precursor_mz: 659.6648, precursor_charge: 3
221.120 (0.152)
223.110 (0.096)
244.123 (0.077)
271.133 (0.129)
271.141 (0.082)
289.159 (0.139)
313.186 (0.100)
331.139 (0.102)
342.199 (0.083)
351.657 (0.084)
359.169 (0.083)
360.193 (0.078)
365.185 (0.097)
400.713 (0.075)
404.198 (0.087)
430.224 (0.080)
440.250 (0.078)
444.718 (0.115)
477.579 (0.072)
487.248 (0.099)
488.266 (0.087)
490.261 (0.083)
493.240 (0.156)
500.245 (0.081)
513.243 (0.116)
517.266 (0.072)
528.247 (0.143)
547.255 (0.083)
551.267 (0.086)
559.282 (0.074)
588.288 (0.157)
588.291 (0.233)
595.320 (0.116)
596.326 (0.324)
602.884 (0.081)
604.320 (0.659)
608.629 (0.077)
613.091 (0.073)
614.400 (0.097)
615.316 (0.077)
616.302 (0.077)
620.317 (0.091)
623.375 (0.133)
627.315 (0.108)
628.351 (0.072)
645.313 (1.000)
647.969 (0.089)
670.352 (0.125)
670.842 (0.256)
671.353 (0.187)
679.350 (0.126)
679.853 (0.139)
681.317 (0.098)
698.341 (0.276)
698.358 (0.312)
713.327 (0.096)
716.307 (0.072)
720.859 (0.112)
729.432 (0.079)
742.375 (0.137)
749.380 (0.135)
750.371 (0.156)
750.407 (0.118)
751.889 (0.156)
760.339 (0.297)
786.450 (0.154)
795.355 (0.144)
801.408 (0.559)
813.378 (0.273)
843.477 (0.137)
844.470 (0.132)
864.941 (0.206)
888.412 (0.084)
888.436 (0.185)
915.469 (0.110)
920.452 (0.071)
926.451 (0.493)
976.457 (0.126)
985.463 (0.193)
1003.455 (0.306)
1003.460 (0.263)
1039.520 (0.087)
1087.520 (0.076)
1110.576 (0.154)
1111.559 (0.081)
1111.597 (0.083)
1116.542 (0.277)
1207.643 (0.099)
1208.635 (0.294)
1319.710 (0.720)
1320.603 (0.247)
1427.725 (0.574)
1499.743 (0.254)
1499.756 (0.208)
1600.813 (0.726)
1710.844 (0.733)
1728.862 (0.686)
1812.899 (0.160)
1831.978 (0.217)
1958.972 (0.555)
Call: FTQTAAQLLDKDGPMAGGR, near certain, 99%
PTMs: none | Elemental formula: C84H137N25O28S | Monoisotopic mass: 1975.9786 Da | Precursor error: -3.0 ppm | Bonds covered: 14 of 18 | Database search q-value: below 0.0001 | Organism: Caulobacter vibrioides | Observed mass: 1975.973 Da | Order not fixed by the main ion series: P14-M15, G17-R19
Fragment assignments:
mz,ion
289.16,y3
360.19,y4
588.29,y6
645.31,y7
760.34,y8
888.44,y9
444.72,y9²⁺
1003.46,y10
1116.54,y11
615.32,y12²⁺
679.35,y13²⁺
1499.76,y15
750.37,y15²⁺
1600.81,y16
1728.86,y17
864.94,y17²⁺
915.47,y18²⁺
985.46,y10-H2O
670.35,y13-H2O²⁺
670.84,y13-NH3²⁺
1710.84,y17-H2O
1812.90,y18-NH3
359.17,b3-H2O
271.14,internal AAQ
313.19,internal AQL
342.20,internal LLD
679.85,y13²⁺ iso1

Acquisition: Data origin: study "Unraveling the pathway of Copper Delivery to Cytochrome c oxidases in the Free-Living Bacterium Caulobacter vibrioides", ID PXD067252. The sample derives from Caulobacter vibrioides NA1000. Experimental condition: strain: NA1000; material: whole cells. The digesting enzyme was trypsin. The mass spectrometer was timsTOF Pro.